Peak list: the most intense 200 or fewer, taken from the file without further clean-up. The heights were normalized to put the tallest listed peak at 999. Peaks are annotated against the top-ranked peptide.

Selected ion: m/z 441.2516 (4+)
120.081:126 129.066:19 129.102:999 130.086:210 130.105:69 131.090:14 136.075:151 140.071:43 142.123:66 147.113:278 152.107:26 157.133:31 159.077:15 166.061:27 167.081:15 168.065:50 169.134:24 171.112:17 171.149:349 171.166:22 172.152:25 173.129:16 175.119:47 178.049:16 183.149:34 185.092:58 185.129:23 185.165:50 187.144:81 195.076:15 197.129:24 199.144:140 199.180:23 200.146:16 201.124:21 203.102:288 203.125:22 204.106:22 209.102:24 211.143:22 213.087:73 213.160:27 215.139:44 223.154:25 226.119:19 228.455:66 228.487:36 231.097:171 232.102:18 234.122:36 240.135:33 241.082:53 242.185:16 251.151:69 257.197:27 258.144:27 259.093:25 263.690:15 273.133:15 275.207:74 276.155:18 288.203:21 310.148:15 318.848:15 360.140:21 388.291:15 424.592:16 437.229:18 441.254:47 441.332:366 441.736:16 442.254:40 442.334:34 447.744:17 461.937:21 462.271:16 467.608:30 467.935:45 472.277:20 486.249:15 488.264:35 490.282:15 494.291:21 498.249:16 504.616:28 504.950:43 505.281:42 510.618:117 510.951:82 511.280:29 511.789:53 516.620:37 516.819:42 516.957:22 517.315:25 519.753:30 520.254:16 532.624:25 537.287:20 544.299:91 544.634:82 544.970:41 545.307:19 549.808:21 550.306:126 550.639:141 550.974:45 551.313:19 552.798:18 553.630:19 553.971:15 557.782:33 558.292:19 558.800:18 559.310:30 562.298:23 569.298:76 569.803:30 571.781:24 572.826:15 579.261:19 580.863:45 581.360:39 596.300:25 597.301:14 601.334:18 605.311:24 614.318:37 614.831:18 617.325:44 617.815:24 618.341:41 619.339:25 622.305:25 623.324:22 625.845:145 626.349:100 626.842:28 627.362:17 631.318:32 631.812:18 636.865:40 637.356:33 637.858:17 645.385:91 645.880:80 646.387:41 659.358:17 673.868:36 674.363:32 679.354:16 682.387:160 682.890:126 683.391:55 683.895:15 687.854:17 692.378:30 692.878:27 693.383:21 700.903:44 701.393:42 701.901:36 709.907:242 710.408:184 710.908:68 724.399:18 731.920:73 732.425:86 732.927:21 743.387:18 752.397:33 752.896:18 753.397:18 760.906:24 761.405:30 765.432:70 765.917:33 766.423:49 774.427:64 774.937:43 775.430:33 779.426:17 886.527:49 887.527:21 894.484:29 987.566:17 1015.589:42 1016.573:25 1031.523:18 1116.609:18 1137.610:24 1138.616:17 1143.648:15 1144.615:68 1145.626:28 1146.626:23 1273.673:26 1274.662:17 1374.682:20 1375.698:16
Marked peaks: 147.113 y1, 275.207 y2, 388.291 y3, 201.124 b2, 987.566 b9, 494.291 b9++, 1116.609 b10, 558.800 b10++, 623.324 b11++, 1374.682 b12, 687.854 b12++, 129.102 y1-H2O, 130.086 y1-NH3, 257.197 y2-H2O, 549.808 b10-H2O++, 614.318 b11-H2O++, 173.129 a2, 130.105 y1-H2O isotope, 131.090 y1-NH3 isotope
Assignment: SIISRLM[+15.9949]AVEEELKK
Confidence: 0.90
PTMs: oxidation on M7 | Theoretical neutral mass: 1760.9706 Da | Share of listed intensity explained: 19% | Protein's organism: Homo sapiens

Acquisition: The sample was obtained from Homo sapiens. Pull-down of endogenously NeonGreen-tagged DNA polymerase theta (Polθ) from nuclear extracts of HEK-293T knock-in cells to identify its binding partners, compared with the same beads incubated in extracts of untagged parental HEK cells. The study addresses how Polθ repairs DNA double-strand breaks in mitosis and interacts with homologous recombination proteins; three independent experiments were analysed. For digestion, trypsin was used. Spectra from Orbitrap Exploris 480, fragmentation method HCD.